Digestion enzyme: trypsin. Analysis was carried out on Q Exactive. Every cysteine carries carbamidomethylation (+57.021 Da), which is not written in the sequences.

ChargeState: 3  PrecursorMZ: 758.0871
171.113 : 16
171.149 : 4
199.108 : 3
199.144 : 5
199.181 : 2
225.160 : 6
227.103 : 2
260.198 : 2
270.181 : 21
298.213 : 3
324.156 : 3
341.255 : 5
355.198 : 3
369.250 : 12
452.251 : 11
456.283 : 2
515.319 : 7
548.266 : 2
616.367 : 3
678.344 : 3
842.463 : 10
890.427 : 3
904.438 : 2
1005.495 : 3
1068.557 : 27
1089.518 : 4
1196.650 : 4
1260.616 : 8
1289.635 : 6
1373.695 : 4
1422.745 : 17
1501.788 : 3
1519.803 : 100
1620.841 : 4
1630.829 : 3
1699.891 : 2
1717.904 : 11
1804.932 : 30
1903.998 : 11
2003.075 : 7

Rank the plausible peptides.
VAVVVSPTPPEKPEPETPSAIK [0.99]

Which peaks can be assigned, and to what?
b2 at 171.11, int VV-CO at 171.15, int PT at 199.11, int VV at 199.14, int PE at 227.10, y2 at 260.20, b3 at 270.18, int VVV at 298.21, int PPE at 324.16, a4 at 341.26, int PEK at 355.20, b4 at 369.25, int PPEK at 452.25, y5 at 515.32, y6 at 616.37, int PPEKPE at 678.34, y8 at 842.46, y10 at 1068.56, y11 at 1196.65, y13 at 1422.75, y14-H2O at 1501.79, y14 at 1519.80, y15 at 1620.84, y16-H2O at 1699.89, y16 at 1717.90, y17 at 1804.93, y18 at 1904.00, y19 at 2003.08

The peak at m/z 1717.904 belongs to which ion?
m/z 1717.904 is assigned as y16, that is, the last 16 residues (PTPPEKPEPETPSAIK), charge 1+.

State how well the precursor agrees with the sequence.
With a calculated m/z of 758.0860, the error comes to +1.4 ppm.

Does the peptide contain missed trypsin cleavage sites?
No missed sites.

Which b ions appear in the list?
b2, b3 and b4.